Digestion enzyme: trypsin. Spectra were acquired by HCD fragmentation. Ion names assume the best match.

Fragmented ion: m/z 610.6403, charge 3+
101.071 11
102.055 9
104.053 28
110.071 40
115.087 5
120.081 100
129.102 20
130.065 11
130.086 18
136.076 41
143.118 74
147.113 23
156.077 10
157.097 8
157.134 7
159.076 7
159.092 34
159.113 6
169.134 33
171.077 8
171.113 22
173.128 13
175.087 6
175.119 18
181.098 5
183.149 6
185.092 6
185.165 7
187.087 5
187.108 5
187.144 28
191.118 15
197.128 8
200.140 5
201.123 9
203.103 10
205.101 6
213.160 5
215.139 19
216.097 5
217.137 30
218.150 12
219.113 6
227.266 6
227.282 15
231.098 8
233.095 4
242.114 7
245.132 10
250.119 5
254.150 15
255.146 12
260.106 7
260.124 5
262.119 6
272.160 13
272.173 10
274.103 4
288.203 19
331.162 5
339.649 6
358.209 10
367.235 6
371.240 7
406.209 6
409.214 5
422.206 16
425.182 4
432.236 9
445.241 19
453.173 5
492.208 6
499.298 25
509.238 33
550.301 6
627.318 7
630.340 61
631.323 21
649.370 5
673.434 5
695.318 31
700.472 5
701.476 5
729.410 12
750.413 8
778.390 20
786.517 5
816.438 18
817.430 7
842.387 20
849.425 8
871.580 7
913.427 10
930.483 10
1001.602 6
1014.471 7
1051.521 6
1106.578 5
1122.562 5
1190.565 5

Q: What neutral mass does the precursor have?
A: M = (m/z − 1.00728) × 3 = 1828.899 Da.

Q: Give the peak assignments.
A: [(104.05, "Imm-M"), (120.08, "Imm-F"), (129.10, "y1-H2O"), (130.09, "y1-NH3"), (143.12, "a2"), (147.11, "y1"), (159.09, "Imm-W"), (171.11, "b2"), (200.14, "y2-H2O"), (201.12, "y2-NH3"), (218.15, "y2"), (242.11, "internal TSA-H2O"), (254.15, "b3-H2O"), (260.12, "internal TSA"), (272.16, "b3"), (331.16, "internal TSAA"), (339.65, "y6-NH3++"), (358.21, "y4-CH4SO"), (367.24, "b4-H2O"), (422.21, "y4"), (445.24, "y5-CH4SO"), (492.21, "y5-NH3"), (509.24, "y5"), (631.32, "y6-CH4SO"), (695.32, "y6"), (778.39, "y7-CH4SO"), (842.39, "y7"), (849.43, "y8-CH4SO"), (913.43, "y8"), (1014.47, "y9"), (1051.52, "y10-CH4SO"), (1122.56, "y11-CH4SO")]

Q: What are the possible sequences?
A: GITITSAATTAFWSGM[+15.9949]AK, probability 0.99
Probable second peptide in the scan: LMTEFNYNSVMQVPR, charge 3, m/z 610.30; its peaks: y1 175.12, b2 245.13, y2 272.17, y3 371.24, y4 499.30, y5 630.34, y6 729.41, y7 816.44, y8 930.48